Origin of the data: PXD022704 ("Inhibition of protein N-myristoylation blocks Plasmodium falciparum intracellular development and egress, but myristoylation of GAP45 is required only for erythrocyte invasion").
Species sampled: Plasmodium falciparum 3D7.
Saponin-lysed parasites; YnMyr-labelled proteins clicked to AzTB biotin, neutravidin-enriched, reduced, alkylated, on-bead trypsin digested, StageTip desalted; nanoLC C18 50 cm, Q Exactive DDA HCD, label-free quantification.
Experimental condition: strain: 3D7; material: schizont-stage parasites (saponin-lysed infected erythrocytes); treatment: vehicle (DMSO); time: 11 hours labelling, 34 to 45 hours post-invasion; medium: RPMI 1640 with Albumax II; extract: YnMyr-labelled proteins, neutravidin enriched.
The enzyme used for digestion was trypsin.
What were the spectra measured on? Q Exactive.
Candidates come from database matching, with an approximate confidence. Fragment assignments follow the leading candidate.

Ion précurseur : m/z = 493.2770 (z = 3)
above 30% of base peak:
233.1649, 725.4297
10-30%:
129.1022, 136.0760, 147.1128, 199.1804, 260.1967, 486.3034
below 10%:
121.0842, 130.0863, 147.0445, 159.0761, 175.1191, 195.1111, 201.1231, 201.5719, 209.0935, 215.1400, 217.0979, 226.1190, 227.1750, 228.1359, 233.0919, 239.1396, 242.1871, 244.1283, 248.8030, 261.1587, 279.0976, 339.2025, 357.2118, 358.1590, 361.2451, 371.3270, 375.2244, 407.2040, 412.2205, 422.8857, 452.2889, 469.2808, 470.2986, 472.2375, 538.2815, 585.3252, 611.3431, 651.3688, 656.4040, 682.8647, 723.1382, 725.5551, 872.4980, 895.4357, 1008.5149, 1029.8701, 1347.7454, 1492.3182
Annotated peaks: y1 at 147.1128, y2 at 260.1967, y3 at 375.2244, y4 at 538.2815, y5 at 651.3688, y7 at 895.4357, y8 at 1008.5149, y11²⁺ at 682.8647, b2 at 227.1750, b4 at 470.2986, y1-H2O at 129.1022, y1-NH3 at 130.0863, y2-H2O at 242.1871, y3-H2O at 357.2118, b4-H2O at 452.2889, a2 at 199.1804, int(IDE) at 358.1590, int(DKID) at 472.2375, imm Y at 136.0760
Peptide: ILDKIDEIYDIK
ID confidence: 99%
Could also be: none
Modifications: none
Molecular formula: C68H112N14O22
Theoretical neutral mass: 1476.8076 Da
Precursor mass error: +1.1 ppm
Bond coverage: 9 of 11
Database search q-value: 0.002
Protein's organism: Plasmodium falciparum